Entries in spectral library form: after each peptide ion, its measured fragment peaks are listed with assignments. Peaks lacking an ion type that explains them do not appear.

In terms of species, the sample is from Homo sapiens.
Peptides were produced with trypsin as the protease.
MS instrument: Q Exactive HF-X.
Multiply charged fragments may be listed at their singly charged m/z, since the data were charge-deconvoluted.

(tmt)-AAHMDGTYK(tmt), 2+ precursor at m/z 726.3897
110.071,56 "imm(H)"|209.104,39 "internal AH"
230.170,353 "intact tag"|269.107,11 "internal HM"
273.212,93 "a1"|301.207,182 "b1"
344.249,67 "a2"|372.244,217 "b2"
376.275,117 "y1"|481.309,80 "a3"
509.303,167 "b3"|539.339,92 "y2"
540.770,20 "y7++"|576.289,17 "y8++"
612.346,13 "a4"|640.343,66 "b4"
640.382,20 "y3"|697.408,278 "y4"
737.360,18 "b5-H2O"|755.371,181 "b5"
812.392,27 "b6"|812.437,108 "y5"
885.444,12 "a7"|913.439,37 "b7"
943.475,136 "y6"|1080.534,100 "y7"
1151.572,57 "y8"|1451.771,1000 "precursor"
Conf.: 99%

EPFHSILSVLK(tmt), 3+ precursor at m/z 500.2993
102.055,32 "a1"|110.071,255 "imm(H)"
120.081,137 "imm(F)"|159.113,112 "internal SV-CO"
173.128,29 "internal SI-CO"|183.113,34 "internal SI-H2O"
187.108,31 "internal SV"|201.123,31 "internal SI"
209.092,38 "b2-H2O"|225.098,45 "internal HS"
227.175,18 "internal IL"|230.170,341 "intact tag"
245.183,21 "y2++"|257.140,39 "internal FH-CO"
285.135,37 "internal FH"|359.249,17 "y1-NH3"
376.276,1000 "y1"|386.260,33 "y5-NH3++"
489.360,819 "y2"|493.219,166 "b4-H2O"
511.230,28 "b4"|580.251,262 "b5-H2O"
588.428,83 "y3"|598.260,44 "b5"
675.460,137 "y4"|693.335,158 "b6-H2O"
711.344,22 "b6"|806.420,69 "b7-H2O"
893.451,42 "b8-H2O"
Conf.: 99%

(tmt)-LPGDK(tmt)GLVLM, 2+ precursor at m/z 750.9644
230.170,1000 "intact tag"|315.260,347 "a1"
343.254,421 "b1"|612.356,119 "b4"
627.368,25 "internal PGDK(tmt)"|627.440,27 "internal K(tmt)GLV"
684.390,43 "internal PGDK(tmt)G"|797.472,153 "internal PGDK(tmt)GL"
889.575,85 "y6"|1026.635,90 "b6"
1111.725,183 "a7"|1139.719,299 "b7"
1158.677,284 "y9"|1210.793,107 "a8"
1238.789,196 "b8"|1323.880,26 "a9"
1351.873,69 "b9"|1500.923,317 "precursor"
Conf.: 99%

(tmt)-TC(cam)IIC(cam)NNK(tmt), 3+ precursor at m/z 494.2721
133.043,190 "imm(C(cam))"|230.170,1000 "intact tag"
331.218,188 "b1"|376.275,383 "y1"
463.253,124 "a2"|490.318,181 "y2"
491.248,899 "b2"|576.337,452 "a3"
587.330,122 "y3-NH3"|604.330,532 "b3"
604.361,44 "y3"|717.415,57 "b4"
747.364,113 "y4-NH3"|764.389,165 "y4"
Conf.: 99%